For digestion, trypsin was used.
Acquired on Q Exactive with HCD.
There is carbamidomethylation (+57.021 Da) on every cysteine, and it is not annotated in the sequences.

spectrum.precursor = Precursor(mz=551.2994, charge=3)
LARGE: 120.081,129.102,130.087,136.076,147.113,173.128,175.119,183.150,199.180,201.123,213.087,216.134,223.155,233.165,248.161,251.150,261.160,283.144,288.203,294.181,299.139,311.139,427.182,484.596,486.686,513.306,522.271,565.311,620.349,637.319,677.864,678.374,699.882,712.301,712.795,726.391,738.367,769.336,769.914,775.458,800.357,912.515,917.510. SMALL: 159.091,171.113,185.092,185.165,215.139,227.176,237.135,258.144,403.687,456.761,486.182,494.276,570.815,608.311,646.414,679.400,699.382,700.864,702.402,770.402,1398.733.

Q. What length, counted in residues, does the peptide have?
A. 15 residues in total.

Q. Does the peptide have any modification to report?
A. No, none.

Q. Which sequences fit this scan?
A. ISPDVDLHELATLTK, 99%

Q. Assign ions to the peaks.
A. 129.102 (y1-H2O), 130.087 (y1-NH3), 147.113 (y1), 173.128 (a2), 201.123 (b2), 248.161 (y2), 427.182 (PDVD internal), 456.761 (y8++), 484.596 (y13+++), 513.306 (y9++), 570.815 (y10++), 620.349 (y11++), 637.319 (b12-H2O++), 646.414 (y6), 677.864 (y12++), 726.391 (y13++), 775.458 (y7), 912.515 (y8)